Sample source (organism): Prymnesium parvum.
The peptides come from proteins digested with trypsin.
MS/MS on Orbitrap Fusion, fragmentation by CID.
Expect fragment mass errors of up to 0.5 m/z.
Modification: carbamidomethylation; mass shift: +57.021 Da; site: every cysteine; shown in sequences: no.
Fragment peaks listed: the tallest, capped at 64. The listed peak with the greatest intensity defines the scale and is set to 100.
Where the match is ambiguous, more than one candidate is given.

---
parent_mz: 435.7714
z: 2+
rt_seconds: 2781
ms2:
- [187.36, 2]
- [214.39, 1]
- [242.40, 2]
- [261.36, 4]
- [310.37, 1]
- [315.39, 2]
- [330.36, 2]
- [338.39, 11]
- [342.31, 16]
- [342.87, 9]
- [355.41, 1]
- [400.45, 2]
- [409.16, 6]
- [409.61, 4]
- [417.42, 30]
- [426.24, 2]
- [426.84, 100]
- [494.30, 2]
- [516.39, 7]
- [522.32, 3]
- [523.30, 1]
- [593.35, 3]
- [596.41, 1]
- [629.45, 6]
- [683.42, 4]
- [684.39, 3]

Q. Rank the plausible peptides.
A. QLLVGVNK
P(correct): 0.99

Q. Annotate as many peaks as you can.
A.
261.36	y2
417.42	y4
516.39	y5
629.45	y6
242.40	b2
342.31	y3-H2O
338.39	b3-NH3
426.84	precursor-H2O²⁺

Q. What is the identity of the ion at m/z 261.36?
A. The ion at m/z 261.36 is y2, corresponding to the last 2 residues (NK), charge 1+.